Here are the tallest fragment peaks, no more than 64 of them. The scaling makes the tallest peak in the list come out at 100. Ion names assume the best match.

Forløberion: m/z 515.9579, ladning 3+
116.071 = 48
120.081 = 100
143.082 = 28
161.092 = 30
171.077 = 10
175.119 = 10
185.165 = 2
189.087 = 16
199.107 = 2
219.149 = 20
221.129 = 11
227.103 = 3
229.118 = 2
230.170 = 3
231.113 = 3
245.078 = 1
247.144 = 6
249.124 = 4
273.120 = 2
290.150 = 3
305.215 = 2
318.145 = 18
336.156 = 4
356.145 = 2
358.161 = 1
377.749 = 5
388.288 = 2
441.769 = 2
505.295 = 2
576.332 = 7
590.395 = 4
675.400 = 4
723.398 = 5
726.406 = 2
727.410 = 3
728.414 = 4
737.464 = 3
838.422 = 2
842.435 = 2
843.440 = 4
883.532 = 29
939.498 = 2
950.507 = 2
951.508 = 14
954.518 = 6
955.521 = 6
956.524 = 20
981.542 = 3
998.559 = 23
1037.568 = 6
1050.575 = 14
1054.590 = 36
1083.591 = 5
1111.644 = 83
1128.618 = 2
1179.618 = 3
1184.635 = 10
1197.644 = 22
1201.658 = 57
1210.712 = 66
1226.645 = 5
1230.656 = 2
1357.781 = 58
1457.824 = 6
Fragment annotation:
ion	m/z
y1+	175.119
y3++	377.749
y4+	883.532
y5+	998.559
y6+	1111.644
y7+	1210.712
y8+	1357.781
b2+	189.087
b3+	336.156
y2-NH3+	590.395
y3-NH3+	737.464
b2-H2O+	171.077
b3-H2O+	318.145
a2+	161.092
FV-CO internal	219.149
TF-CO internal	221.129
LD internal	229.118
TF-H2O internal	231.113
DE internal	245.078
FV internal	247.144
TF internal	249.124
LDE internal	358.161
imm. F	120.081
cleaved tag	305.215
Peptide candidates: {"STFVLDEFK[TMTpro]R": "99%"}
Mods: a TMTpro tag on K9; Calculated monoisotopic mass: 1544.8523 Da; Mass error: -0.3 ppm; Share of listed intensity explained: 59%; Backbone bonds with an ion: 7 of 9; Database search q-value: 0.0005; Neutral mass: 1544.852 Da; Order not fixed by the main ion series: S1-T2, F8-K9

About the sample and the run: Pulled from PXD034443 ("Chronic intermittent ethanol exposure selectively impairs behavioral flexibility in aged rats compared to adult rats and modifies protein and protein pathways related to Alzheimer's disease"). The sample was sourced from Rattus norvegicus. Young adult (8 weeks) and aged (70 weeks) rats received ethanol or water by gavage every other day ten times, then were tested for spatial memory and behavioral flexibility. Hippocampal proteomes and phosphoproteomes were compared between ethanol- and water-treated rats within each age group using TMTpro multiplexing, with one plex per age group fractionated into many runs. Sample conditions: material: hippocampus; time: young adult (8 weeks old at start); tmt mix: ethanol gavage and water gavage rats; fraction: 1. The proteins were cleaved with trypsin. Instrument = Q Exactive HF.